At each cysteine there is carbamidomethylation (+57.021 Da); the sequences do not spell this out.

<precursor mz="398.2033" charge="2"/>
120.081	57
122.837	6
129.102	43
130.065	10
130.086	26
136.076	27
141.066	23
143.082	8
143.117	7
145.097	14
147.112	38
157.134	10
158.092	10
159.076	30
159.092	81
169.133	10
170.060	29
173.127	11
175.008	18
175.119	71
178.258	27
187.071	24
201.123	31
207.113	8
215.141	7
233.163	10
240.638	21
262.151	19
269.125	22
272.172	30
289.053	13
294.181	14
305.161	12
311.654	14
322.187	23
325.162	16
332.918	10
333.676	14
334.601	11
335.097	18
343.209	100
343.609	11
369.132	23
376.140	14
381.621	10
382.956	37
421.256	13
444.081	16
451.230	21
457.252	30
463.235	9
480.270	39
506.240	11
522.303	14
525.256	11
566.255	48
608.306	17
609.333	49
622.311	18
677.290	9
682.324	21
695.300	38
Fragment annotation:
120.08	immonium F
158.09	y1-NH3
159.08	a2
175.12	y1
187.07	b2
305.16	y2-NH3
322.19	y2
421.26	y3
522.30	y4
609.33	y5
Candidates:
1. GESTVFR	fairly high, 95%
Mods: none; Formula: C34H54N10O12; Calculated monoisotopic mass: 794.3923 Da; Precursor mass error: -0.3 ppm; Intensity explained: 21%; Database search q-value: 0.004; Protein match: POC1 centriolar protein homolog A (Poc1a, Q8JZX3); Location: 94-100; Neutral mass: 794.392 Da; Stretches of unproven order: G1-E2

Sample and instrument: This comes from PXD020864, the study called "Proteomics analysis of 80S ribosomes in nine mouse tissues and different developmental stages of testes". The material is from Mus musculus. Cleaved with trypsin. Acquisition details: instrument Orbitrap Fusion Lumos, fragmentation HCD.